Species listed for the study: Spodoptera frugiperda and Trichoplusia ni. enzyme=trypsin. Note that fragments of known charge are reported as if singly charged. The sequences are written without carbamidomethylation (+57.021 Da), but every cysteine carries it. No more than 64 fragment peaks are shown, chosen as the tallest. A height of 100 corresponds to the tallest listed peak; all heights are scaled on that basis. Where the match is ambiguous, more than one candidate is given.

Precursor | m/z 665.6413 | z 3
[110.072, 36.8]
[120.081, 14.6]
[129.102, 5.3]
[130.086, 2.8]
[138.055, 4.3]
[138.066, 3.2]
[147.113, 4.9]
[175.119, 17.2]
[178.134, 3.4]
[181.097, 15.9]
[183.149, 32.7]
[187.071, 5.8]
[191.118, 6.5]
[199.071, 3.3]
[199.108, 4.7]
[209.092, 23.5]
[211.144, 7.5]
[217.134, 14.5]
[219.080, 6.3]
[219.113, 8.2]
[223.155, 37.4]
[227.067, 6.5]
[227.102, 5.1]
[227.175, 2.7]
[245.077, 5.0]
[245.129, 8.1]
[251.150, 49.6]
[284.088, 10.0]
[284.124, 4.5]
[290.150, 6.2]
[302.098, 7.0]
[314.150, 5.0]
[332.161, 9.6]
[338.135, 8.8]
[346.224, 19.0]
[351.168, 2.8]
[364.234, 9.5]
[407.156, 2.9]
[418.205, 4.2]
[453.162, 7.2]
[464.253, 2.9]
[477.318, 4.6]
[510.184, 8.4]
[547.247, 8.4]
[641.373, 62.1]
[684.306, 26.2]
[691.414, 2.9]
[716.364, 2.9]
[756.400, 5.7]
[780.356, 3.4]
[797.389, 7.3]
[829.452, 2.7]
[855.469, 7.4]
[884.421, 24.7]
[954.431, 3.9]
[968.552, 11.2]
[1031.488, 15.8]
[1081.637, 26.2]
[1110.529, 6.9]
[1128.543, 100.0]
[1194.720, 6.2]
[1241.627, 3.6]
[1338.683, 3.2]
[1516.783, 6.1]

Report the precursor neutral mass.
It comes to 1993.902 Da, via (m/z − 1.00728) × 3.

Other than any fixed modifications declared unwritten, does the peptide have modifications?
No modifications to list.

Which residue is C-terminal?
The residue is arginine (R).

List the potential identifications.
  EPEDGEPIPFSIHEQDR (99%)

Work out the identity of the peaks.
y1 (175.119) | y2 (290.150) | y3 (418.205) | y4 (547.247) | y5 (684.306) | y6 (797.389) | y7 (884.421) | y8 (1031.488) | y9 (1128.543) | y10 (1241.627) | y11 (1338.683) | b2 (227.102) | y6-17 (780.356) | y9-18 (1110.529) | b2-18 (209.092) | b3-18 (338.135) | b4-18 (453.162) | b5-18 (510.184) | a2 (199.108) | int. PI-28 (183.149) | int. GE (187.071) | int. PI (211.144) | int. PF-28 (217.134) | int. IH-28 (223.155) | int. ED-18 (227.067) | int. ED (245.077) | int. PF (245.129) | int. IH (251.150) | int. EDG-18 (284.088) | int. GEP (284.124) | int. EDG (302.098) | int. PFS-18 (314.150) | int. PFS (332.161) | Imm-H (110.072) | Imm-F (120.081)

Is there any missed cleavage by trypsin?
No site was missed.

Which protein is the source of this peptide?
Importin-7 isoform X1 (LOC118279335, A0A9R0DII1, Spodoptera frugiperda), residues 72 to 88 (not unique: other genes encoding it, 1).